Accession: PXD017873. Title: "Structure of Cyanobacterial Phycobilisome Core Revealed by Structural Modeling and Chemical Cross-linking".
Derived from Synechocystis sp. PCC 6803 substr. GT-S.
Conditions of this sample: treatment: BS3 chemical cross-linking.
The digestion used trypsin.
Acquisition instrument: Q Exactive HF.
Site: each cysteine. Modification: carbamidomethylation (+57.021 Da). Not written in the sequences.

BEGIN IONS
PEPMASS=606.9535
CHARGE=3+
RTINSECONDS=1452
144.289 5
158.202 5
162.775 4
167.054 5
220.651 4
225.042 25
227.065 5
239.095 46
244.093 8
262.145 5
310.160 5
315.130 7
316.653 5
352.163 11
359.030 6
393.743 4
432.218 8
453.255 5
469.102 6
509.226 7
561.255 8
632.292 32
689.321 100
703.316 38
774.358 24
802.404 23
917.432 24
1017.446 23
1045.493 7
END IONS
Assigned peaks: y3 +QER (432.22); y5^2+ +AE (316.65); y6 +G (689.32); y7 +L (802.40); y8 +D (917.43); y9 +Q (1045.49); b6 (703.32); b6^2+ (352.16); b7 +A (774.36); b9 +QD (1017.45); b9^2+ (509.23); internal QD (244.09); internal AQD (315.13)
Leading candidate: RM(ox)QEAAAQDLGAEQER 0.99
Mods: oxidation on M2
Elemental formula: C71H119N25O29S
Calculated monoisotopic mass: 1817.8326 Da
Precursor error: +3.3 ppm
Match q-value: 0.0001
Source protein: ATP synthase subunit b (atpF, P27181)
Protein positions: 120-135
Order not shown by the fragments: R1-A6, A12-E13, Q14-R16